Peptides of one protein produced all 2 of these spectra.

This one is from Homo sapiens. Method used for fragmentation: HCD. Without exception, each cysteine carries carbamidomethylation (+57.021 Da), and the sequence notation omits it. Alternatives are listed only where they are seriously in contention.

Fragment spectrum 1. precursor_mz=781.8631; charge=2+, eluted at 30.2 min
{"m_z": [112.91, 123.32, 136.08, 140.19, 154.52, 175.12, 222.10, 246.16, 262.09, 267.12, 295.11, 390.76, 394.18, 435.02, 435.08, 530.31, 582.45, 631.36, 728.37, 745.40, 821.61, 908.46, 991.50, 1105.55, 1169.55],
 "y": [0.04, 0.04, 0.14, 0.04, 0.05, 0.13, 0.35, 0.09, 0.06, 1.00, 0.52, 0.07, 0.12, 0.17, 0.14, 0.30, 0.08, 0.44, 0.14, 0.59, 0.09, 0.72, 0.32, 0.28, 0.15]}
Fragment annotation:
ion	m/z
y1	175.12
y2	246.16
y5	530.31
y6	631.36
y7	745.40
y8	908.46
y10	1169.55
b2	295.11
b3	394.18
y7-NH3	728.37
y9-CH4SO	991.50
y10-CH4SO	1105.55
a2	267.12
internal-NM[Oxidation]	262.09
immonium Y	136.08
Top candidate: MYVNM[Oxidation]YNTGNIAR
Estimated probability: 99%

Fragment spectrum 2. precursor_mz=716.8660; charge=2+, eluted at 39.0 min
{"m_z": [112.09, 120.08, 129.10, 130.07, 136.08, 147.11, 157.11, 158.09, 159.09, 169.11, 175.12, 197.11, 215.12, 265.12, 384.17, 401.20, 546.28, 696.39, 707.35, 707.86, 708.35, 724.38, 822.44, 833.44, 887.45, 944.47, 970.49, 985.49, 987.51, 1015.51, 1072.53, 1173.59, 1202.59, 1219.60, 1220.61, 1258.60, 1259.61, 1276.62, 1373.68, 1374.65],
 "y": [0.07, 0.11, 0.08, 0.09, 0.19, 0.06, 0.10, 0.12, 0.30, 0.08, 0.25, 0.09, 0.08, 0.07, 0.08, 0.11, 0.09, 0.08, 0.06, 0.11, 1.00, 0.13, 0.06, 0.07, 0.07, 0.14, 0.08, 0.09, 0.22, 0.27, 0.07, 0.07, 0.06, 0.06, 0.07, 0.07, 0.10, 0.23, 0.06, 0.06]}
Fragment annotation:
ion	m/z
y1	175.12
y5	546.28
y7	822.44
y8	985.49
y9	1072.53
y10	1219.60
y11	1276.62
b6	724.38
b7	887.45
b8	944.47
b9	1015.51
b11	1258.60
y1-H2O	157.11
y1-NH3	158.09
y2-NH3	215.12
y3-NH3	401.20
y10-NH3	1202.59
b2-NH3	197.11
b6-NH3	707.35
a6	696.39
a9	987.51
precursor-H2O^2+	707.86
precursor-NH3^2+	708.35
immonium R-NH3	112.09
immonium F	120.08
immonium Y	136.08
immonium W	159.09
y10 isotope	1220.61
b11 isotope	1259.61
Top candidate: RGFSYLYGAWGR
Estimated probability: 99%

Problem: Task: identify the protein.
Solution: Olfactomedin-4 (OLFM4, Q6UX06).

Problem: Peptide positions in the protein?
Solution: RGFSYLYGAWGR (265-276), MYVNMYNTGNIAR (338-350).

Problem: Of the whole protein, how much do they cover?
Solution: Covered residues: 25/510 (5%).